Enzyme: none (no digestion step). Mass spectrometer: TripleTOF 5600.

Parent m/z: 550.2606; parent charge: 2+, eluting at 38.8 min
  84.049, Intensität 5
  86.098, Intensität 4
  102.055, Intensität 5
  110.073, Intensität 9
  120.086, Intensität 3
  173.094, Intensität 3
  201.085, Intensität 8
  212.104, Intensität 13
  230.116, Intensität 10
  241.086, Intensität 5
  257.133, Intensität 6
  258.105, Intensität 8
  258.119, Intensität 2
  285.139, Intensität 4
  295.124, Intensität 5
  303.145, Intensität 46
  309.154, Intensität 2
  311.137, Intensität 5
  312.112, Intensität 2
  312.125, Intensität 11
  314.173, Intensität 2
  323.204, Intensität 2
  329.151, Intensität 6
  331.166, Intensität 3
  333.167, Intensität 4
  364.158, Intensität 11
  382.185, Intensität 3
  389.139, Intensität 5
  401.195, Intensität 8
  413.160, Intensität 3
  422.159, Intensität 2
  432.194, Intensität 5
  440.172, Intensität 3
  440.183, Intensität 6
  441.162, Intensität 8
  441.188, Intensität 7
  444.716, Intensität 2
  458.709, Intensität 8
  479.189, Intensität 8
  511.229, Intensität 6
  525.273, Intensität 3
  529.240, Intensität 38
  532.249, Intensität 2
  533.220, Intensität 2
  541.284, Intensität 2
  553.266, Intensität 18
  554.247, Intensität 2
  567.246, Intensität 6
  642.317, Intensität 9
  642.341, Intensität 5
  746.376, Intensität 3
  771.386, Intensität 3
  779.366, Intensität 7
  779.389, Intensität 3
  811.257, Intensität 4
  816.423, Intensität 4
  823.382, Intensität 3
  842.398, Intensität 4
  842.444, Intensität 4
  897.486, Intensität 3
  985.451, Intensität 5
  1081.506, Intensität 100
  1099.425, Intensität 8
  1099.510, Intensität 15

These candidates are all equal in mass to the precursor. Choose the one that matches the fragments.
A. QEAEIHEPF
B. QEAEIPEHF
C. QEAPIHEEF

QEAEIPEHF, option B.

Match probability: 99%
Ions assigned:
303.145,y2 +HF
432.194,y3 +E
529.240,y4 +P
642.317,y5 +I
842.398,y7 +AE
258.105,b2 +QE
329.151,b3 +A
511.229,y4-H2O
241.086,b2-NH3
311.137,b3-H2O
312.125,b3-NH3
440.183,b4-H2O
441.162,b4-NH3
553.266,b5-H2O
554.247,b5-NH3
779.366,b7-H2O
458.709,b8-H2O++
230.116,a2
1099.510,precursor
201.085,internal EA
314.173,internal AEI
86.098,imm(L/I)
102.055,imm(E)
110.073,imm(H)